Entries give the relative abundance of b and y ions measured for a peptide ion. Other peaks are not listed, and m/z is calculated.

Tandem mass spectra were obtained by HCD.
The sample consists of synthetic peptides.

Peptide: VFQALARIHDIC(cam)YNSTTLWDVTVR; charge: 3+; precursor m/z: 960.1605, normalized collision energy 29
[175.119,346] "y1"
[247.144,192] "b2"
[375.203,115] "b3"
[446.240,231] "b4"
[474.303,577] "y4"
[518.806,77] "b9^2"
[576.320,1000] "b10^2"
[589.330,346] "y5"
[632.862,423] "b11^2"
[712.877,577] "b12^2"
[775.410,885] "y6"
[786.462,231] "b7"
[794.409,192] "b13^2"
[851.430,385] "b14^2"
[888.494,461] "y7"
[894.946,115] "b15^2"
[899.546,346] "b8"
[945.470,77] "b16^2"
[989.541,654] "y8"
[1036.605,192] "b9"
[1052.536,115] "b18^2"
[1090.589,539] "y9"
[1151.632,231] "b10"
[1160.579,308] "y19^2"
[1177.621,654] "y10"
[1217.121,192] "y20^2"
[1252.639,423] "y21^2"
[1264.716,192] "b11"
[1291.664,615] "y11"
[1316.669,423] "y22^2"
[1454.727,308] "y12"
[1614.758,192] "y13"
[1727.842,115] "y14"

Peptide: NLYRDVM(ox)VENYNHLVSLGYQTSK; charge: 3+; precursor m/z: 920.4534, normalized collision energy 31
[147.113,167] "y1"
[228.134,71] "b2"
[234.145,310] "y2"
[335.193,381] "y3"
[454.718,48] "b7^2"
[463.251,119] "y4"
[504.253,48] "b8^2"
[547.299,48] "b4"
[568.774,48] "b9^2"
[616.835,190] "y11^2"
[625.795,48] "b10^2"
[626.314,119] "y5"
[662.326,95] "b5"
[673.857,48] "y12^2"
[683.336,333] "y6"
[707.327,95] "b11^2"
[755.388,48] "y13^2"
[761.394,119] "b6"
[796.420,214] "y7"
[812.410,95] "y14^2"
[832.878,690] "b13^2"
[876.931,48] "y15^2"
[883.452,738] "y8"
[889.420,548] "b14^2"
[908.429,143] "b7"
[938.954,333] "b15^2"
[982.520,1000] "y9"
[1007.498,167] "b8"
[1039.012,48] "b17^2"
[1067.523,262] "b18^2"
[1095.604,476] "y10"
[1136.541,167] "b9"
[1149.055,119] "b19^2"
[1213.084,71] "b20^2"
[1232.663,143] "y11"
[1250.583,143] "b10"
[1346.706,95] "y12"
[1413.647,95] "b11"
[1527.690,286] "b12"

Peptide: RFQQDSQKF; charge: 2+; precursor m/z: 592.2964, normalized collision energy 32
[166.086,50] "y1"
[280.651,10] "b4^2"
[294.181,330] "y2"
[304.177,70] "b2"
[338.164,40] "b5^2"
[381.680,40] "b6^2"
[422.240,10] "y3"
[432.235,170] "b3"
[509.272,80] "y4"
[509.757,20] "b8^2"
[560.294,170] "b4"
[624.299,10] "y5"
[675.321,660] "b5"
[762.353,430] "b6"
[890.411,1000] "b7"
[1018.506,60] "b8"

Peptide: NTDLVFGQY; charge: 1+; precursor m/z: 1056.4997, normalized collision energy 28
[216.098,340] "b2"
[310.140,120] "y2"
[331.125,540] "b3"
[367.161,90] "y3"
[444.209,1000] "b4"
[514.230,270] "y4"
[543.277,580] "b5"
[613.298,100] "y5"
[690.346,190] "b6"
[726.382,20] "y6"
[747.367,70] "b7"
[875.426,60] "b8"

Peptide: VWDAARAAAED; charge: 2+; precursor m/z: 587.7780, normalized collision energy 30
[134.045,50] "y1"
[263.087,30] "y2"
[286.155,240] "b2"
[334.124,20] "y3"
[401.182,110] "b3"
[405.162,20] "y4"
[421.219,20] "b8^2"
[521.259,20] "b10^2"
[538.244,40] "y10^2"
[632.300,40] "y6"
[699.357,20] "b6"
[703.337,110] "y7"
[770.394,30] "b7"
[774.374,240] "y8"
[841.432,110] "b8"
[889.401,1000] "y9"
[912.469,150] "b9"
[1041.511,40] "b10"
[1075.480,120] "y10"

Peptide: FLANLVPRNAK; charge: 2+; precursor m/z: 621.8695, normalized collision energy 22
[261.160,500] "b2"
[491.793,750] "y9^2"
[585.347,1000] "y5"
[684.415,500] "y6"
[911.542,250] "y8"
[982.579,500] "y9"

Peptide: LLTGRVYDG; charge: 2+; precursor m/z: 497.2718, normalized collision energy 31
[191.066,50] "y2"
[227.175,200] "b2"
[328.223,20] "b3"
[440.730,10] "y8^2"
[541.346,20] "b5"
[640.414,20] "b6"
[666.321,110] "y6"
[767.368,1000] "y7"
[803.477,30] "b7"
[880.452,140] "y8"

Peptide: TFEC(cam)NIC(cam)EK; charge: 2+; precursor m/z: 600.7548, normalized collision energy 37
[147.113,170] "y1"
[249.123,490] "b2"
[276.155,120] "y2"
[378.166,40] "b3"
[412.175,20] "y6^2"
[436.186,1000] "y3"
[549.270,230] "y4"
[663.313,230] "y5"
[823.344,360] "y6"
[952.386,380] "y7"
[1099.455,30] "y8"

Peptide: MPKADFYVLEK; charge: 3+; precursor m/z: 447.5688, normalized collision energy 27
[147.113,130] "y1"
[244.658,40] "y4^2"
[276.155,120] "y2"
[326.189,30] "y5^2"
[345.668,30] "b6^2"
[389.239,320] "y3"
[427.199,20] "b7^2"
[488.308,410] "y4"
[543.260,50] "b5"
[556.803,160] "y9^2"
[605.329,1000] "y10^2"
[651.371,160] "y5"
[690.328,180] "b6"
[798.440,80] "y6"
[853.391,160] "b7"
[913.467,60] "y7"
[952.460,20] "b8"
[984.504,300] "y8"
[1065.544,10] "b9"
[1112.599,30] "y9"

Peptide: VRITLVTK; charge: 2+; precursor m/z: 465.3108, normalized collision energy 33
[147.113,590] "y1"
[235.658,20] "b4^2"
[248.160,630] "y2"
[256.177,60] "b2"
[292.200,20] "b5^2"
[341.734,10] "b6^2"
[347.229,70] "y3"
[369.261,30] "b3"
[392.258,70] "b7^2"
[460.313,10] "y4"
[470.309,170] "b4"
[561.361,20] "y5"
[583.393,950] "b5"
[674.445,50] "y6"
[682.461,1000] "b6"
[783.509,270] "b7"

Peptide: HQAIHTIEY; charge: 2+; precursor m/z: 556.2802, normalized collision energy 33
[182.081,170] "y1"
[266.125,190] "b2"
[294.156,510] "b5^2"
[311.124,60] "y2"
[337.162,110] "b3"
[344.680,1000] "b6^2"
[401.222,100] "b7^2"
[450.246,320] "b4"
[465.743,330] "b8^2"
[587.305,200] "b5"
[662.314,60] "y5"
[688.353,160] "b6"
[775.398,30] "y6"
[801.437,40] "b7"
[846.436,30] "y7"
[930.479,20] "b8"
[974.494,20] "y8"

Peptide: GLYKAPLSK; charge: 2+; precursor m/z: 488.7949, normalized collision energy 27
[147.113,260] "y1"
[171.113,200] "b2"
[234.145,350] "y2"
[315.684,20] "b6^2"
[322.211,60] "y6^2"
[334.176,80] "b3"
[347.229,20] "y3"
[403.742,1000] "y7^2"
[444.282,340] "y4"
[460.284,120] "y8^2"
[462.271,60] "b4"
[515.319,700] "y5"
[533.308,230] "b5"
[630.361,40] "b6"
[643.414,610] "y6"
[743.445,270] "b7"
[806.477,750] "y7"
[830.477,180] "b8"